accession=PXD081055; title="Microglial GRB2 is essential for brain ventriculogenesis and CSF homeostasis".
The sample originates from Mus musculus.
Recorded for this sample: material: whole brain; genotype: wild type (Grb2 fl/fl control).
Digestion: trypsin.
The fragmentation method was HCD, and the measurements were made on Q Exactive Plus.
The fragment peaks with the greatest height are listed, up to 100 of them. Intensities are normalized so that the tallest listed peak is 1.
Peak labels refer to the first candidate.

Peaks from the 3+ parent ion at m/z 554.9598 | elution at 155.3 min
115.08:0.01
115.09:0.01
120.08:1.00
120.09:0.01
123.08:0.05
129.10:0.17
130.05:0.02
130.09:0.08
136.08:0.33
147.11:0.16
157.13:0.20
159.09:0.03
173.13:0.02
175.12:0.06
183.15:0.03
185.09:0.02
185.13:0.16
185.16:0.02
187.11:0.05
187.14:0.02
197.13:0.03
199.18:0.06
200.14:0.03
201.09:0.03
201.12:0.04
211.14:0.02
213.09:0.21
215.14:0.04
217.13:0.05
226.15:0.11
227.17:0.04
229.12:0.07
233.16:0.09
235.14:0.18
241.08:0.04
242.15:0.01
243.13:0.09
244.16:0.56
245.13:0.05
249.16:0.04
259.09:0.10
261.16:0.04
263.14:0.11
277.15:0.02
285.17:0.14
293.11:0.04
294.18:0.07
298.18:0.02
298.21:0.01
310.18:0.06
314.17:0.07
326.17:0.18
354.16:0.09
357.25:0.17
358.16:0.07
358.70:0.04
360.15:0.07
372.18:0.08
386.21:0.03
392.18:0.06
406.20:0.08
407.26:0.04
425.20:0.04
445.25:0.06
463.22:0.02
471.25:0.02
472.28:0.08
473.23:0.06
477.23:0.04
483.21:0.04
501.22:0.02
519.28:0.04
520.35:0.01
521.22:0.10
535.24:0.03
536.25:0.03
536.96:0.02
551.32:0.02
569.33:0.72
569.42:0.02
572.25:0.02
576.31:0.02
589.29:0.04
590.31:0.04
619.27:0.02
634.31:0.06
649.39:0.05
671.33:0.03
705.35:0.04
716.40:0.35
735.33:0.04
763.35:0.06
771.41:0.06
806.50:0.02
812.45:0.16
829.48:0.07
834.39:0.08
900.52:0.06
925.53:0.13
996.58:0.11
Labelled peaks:
- 147.11: y1 +K
- 244.16: y2 +P
- 357.25: y3 +L
- 472.28: y4 +D
- 569.33: y5 +P
- 285.17: y5^2
- 716.40: y6 +F
- 358.70: y6^2
- 829.48: y7 +L
- 900.52: y8 +A
- 263.14: b2 +YV
- 392.18: b3 +E
- 521.22: b4 +E
- 634.31: b5 +L
- 763.35: b6 +E
- 834.39: b7 +A
- 129.10: y1-H2O
- 130.09: y1-NH3
- 226.15: y2-H2O
- 551.32: y5-H2O
- 812.45: y7-NH3
- 245.13: b2-H2O
- 235.14: a2
- 183.15: LP-CO internal
- 185.09: PD-CO internal
- 201.09: EA internal
- 201.12: VE-CO internal
- 211.14: LP internal
- 213.09: PD internal
- 215.14: EL-CO internal
- 229.12: VE internal
- 233.16: LF-CO internal
- 241.08: EE-H2O internal
- 243.13: EL internal
- 259.09: EE internal
- 261.16: LF internal
- 314.17: LEA internal
- 326.17: PDL internal
- 354.16: EEL-H2O internal
- 358.16: VEE internal
- 360.15: FPD internal
- 372.18: EEL internal
- 471.25: VEEL internal
- 501.22: EELE internal
- 120.08: imm. F
- 136.08: imm. Y
Top candidate: YVEELEALFPDLPK
Probability: 0.99
Explained intensity: 73%
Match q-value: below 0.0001
Protein: Exopolyphosphatase PRUNE1 (Prune1, Q8BIW1)
Residues: 197-210
Species: Mus musculus
Measured neutral mass: 1661.858 Da
Further peaks fit a co-eluting peptide: IAIYELLFK, 2+, precursor 555.33. Ions: b2 185.13, y2 294.18, b3 298.21, y3 407.26, y4 520.35, b5 590.31, y5 649.39, y7 925.53, y8 996.58